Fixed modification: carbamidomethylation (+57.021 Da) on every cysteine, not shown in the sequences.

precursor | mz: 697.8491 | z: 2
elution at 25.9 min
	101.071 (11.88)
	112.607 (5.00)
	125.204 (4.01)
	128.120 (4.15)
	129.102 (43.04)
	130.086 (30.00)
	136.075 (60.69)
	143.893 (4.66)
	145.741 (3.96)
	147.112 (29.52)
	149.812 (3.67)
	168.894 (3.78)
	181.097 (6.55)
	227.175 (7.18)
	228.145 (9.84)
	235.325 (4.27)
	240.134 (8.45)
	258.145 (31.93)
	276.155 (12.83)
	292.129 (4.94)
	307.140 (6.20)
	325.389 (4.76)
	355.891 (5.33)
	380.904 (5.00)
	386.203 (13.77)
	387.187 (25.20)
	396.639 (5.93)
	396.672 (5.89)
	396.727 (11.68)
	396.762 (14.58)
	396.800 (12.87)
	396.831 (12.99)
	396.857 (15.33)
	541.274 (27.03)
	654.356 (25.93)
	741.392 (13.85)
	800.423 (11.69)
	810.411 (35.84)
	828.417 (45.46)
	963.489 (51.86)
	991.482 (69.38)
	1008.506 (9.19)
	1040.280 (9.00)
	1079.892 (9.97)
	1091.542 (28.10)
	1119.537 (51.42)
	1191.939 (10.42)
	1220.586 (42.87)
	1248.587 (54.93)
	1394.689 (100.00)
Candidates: {"RAPSELSSYQEK": "99%"}
Mods: none
Elemental formula: C59H95N17O22
Calculated monoisotopic mass: 1393.6838 Da
Share of listed intensity explained: 81%
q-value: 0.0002
Taxon: Schistosoma mansoni
Observed mass: 1393.684 Da
Order not fixed by the main ion series: R1-A2, P3-E5
Fragment ions: {"101.071": "imm. Q", "129.102": "y_1-H2O", "130.086": "y_1-NH3", "136.075": "imm. Y", "147.112": "y_1", "228.145": "b_2", "258.145": "y_2-H2O", "276.155": "y_2", "292.129": "YQ internal", "386.203": "y_3-H2O", "387.187": "y_3-NH3", "541.274": "b_5", "654.356": "b_6", "741.392": "b_7", "800.423": "a_8", "810.411": "b_8-H2O", "828.417": "b_8", "963.489": "a_9", "991.482": "b_9", "1091.542": "a_10", "1119.537": "b_10", "1220.586": "y_11-H2O", "1248.587": "b_11", "1394.689": "precursor"}

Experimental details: The sample material stems from Schistosoma mansoni. Sample details: material: esophageal fragment of adult worm; time: adult, 45 days after mouse infection. The sample was digested using trypsin. Acquisition instrument: Q Exactive HF.